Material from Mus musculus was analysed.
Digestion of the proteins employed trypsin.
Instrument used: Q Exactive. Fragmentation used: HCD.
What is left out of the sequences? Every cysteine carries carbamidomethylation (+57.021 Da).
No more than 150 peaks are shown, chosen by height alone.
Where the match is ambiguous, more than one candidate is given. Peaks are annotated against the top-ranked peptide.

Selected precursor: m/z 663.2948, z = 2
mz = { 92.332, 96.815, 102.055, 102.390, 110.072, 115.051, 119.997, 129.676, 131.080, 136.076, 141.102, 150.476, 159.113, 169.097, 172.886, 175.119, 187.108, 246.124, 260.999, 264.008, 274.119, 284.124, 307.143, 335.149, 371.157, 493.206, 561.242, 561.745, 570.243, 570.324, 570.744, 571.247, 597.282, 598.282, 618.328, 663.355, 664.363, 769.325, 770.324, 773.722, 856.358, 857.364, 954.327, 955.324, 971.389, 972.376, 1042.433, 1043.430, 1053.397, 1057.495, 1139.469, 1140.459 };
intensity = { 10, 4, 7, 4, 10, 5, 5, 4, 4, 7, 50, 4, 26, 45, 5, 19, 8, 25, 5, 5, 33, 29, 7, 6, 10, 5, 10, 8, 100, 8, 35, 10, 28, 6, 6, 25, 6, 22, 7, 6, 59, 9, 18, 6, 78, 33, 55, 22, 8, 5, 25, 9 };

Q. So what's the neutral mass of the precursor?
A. 1324.575 Da, obtained as 2 × (m/z − 1.00728).

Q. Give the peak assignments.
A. 175.119 (y1+) | 335.149 (y2+) | 597.282 (y4+) | 769.325 (y6+) | 856.358 (y7+) | 971.389 (y8+) | 1042.433 (y9+) | 1139.469 (y10+) | 570.243 (y10++) | 187.108 (b2+) | 561.242 (y10-H2O++) | 169.097 (b2-H2O+) | 159.113 (a2+) | 284.124 (internal-PAD) | 371.157 (internal-SPAD) | 136.076 (Imm-Y) | 561.745 (y10-H2O++ iso1) | 570.744 (y10++ iso1) | 571.247 (y10++ iso2) | 598.282 (y4+ iso1) | 770.324 (y6+ iso1) | 857.364 (y7+ iso1) | 1043.430 (y9+ iso1)

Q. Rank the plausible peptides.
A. VSPADSGDYVCR (confidence 99%)

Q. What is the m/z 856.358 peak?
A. Ion y7+ is the peak at m/z 856.358: the last 7 residues (SGDYVCR), charge 1+.

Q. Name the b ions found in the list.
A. b2.

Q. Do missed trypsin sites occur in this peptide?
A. No, none.

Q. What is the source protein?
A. Basement membrane-specific heparan sulfate proteoglycan core protein (Hspg2, E9PZ16), residues 2106 to 2117.